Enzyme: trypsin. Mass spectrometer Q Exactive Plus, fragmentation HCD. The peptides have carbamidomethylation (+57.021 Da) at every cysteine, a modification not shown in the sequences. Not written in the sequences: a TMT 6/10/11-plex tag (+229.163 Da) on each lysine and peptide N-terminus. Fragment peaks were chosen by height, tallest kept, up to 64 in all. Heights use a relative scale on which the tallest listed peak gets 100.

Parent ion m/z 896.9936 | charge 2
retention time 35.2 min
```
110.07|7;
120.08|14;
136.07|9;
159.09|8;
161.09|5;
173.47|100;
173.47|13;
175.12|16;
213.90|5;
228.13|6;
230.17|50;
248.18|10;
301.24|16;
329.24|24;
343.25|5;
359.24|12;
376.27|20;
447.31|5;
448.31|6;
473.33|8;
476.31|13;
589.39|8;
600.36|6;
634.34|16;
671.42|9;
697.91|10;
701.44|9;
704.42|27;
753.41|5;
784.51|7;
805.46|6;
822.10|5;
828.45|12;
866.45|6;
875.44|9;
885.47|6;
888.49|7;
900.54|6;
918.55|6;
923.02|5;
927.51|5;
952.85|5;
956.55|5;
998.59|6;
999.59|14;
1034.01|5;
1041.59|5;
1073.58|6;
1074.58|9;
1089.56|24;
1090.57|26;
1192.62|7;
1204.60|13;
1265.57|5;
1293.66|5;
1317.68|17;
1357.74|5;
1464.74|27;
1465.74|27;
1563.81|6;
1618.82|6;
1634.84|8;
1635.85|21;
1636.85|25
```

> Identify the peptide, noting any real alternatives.
VFLDTLGCGLEALR
Assignment confidence: confident

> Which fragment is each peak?
175.12 y1 +R, 359.24 y3 +AL, 875.44 y8, 1089.56 y10 +TL, 1204.60 y11 +D, 1317.68 y12 +L, 1464.74 y13 +F, 329.24 b1 +V, 476.31 b2 +F, 589.39 b3 +L, 704.42 b4 +D, 805.46 b5 +T, 918.55 b6 +L, 1192.62 b9 +GCG, 900.54 b6-H2O, 301.24 a1, 448.31 a2, 888.49 parent-NH3^2, 120.08 F immonium, 230.17 whole tag, 1090.57 y10 isotope, 1465.74 y13 isotope

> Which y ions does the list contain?
y1, y3, y8, y10, y11, y12 and y13.

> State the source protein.
2-methylcitrate dehydratase-like protein (CTHT_0013170, G0S1D1, Chaetomium thermophilum), residues 109 to 122.

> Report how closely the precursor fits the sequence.
By calculation the m/z is 896.9951, which means an error of -1.6 ppm.

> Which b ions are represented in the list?
b1, b2, b3, b4, b5, b6 and b9.